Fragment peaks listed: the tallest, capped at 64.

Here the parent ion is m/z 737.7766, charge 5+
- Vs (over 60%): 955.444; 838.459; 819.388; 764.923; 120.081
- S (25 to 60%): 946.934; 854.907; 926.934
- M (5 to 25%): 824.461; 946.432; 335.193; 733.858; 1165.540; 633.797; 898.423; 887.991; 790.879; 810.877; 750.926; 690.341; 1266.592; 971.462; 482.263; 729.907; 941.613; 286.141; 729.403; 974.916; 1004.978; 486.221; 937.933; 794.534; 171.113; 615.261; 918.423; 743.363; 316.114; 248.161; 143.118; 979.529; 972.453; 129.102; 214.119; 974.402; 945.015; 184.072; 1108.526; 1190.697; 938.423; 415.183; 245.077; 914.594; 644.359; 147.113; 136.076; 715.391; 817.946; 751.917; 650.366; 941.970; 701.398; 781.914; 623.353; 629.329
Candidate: VADEAEK[+42.0106]YKLVLGAFVGGSAGNSLTGHNNNFFSTK, moderate, 70% / VADEAEKYK[+42.0106]LVLGAFVGGSAGNSLTGHNNNFFSTK, very weak, 15%
Taxon: Homo sapiens | Neutral mass: 3683.847 Da
Fragment matches under the best match: 120.081 immonium F | 129.102 y1-H2O | 136.076 immonium Y | 143.118 a2 | 147.113 y1 | 171.113 b2 | 214.119 internal-VGG | 245.077 internal-DE | 248.161 y2 | 286.141 b3 | 316.114 internal-ADE | 335.193 y3 | 415.183 b4 | 482.263 y4 | 486.221 b5 | 615.261 b6 | 629.329 y5 | 633.797 y11²⁺ | 690.341 y12²⁺ | 733.858 y13²⁺ | 790.879 y14²⁺ | 810.877 y15-NH3²⁺ | 819.388 y15²⁺ | 854.907 y16²⁺ | 898.423 y17²⁺ | 918.423 y18-NH3²⁺ | 926.934 y18²⁺ | 946.432 y19-H2O²⁺ | 946.934 y19-NH3²⁺ | 955.444 y19²⁺ | 971.462 y8 | 1004.978 y20²⁺ | 1108.526 y9 | 1165.540 y10 | 1266.592 y11

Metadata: Biological source: Homo sapiens. The proteins underwent trypsin digestion. The data were collected using HCD fragmentation.